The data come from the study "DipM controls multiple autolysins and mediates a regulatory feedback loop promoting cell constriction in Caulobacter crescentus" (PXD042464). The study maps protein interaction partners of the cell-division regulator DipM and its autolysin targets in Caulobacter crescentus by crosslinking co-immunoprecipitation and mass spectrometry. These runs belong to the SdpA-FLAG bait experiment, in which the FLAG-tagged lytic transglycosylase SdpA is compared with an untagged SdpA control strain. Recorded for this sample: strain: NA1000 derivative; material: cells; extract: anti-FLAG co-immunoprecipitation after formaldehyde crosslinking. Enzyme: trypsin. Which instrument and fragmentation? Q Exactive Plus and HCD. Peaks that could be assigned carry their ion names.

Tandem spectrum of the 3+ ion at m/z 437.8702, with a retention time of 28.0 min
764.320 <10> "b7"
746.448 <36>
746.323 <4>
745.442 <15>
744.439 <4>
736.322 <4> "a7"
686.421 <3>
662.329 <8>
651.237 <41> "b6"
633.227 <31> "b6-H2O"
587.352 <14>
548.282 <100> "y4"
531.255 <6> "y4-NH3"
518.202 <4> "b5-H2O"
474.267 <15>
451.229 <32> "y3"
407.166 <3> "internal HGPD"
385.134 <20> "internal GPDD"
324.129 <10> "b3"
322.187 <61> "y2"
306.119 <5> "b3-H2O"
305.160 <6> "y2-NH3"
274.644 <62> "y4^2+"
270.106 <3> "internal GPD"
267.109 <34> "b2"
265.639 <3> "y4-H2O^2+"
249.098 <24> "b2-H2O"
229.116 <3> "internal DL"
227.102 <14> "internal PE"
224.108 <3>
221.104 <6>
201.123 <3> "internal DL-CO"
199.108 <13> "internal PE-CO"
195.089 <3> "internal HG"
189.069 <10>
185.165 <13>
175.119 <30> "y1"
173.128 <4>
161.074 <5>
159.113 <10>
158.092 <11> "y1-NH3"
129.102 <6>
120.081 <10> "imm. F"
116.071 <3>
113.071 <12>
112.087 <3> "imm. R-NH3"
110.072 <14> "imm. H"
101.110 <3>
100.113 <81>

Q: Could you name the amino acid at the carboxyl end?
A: Arginine (R)

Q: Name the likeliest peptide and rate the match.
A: EHGPDDLPEFR
Reliability: 0.99

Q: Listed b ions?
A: b2, b3, b6 and b7.

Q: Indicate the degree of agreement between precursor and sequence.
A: Calculated m/z 437.8703 implies an error of -0.3 ppm.

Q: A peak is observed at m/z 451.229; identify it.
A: m/z 451.229 is y3: the last 3 residues (EFR), charge 1+.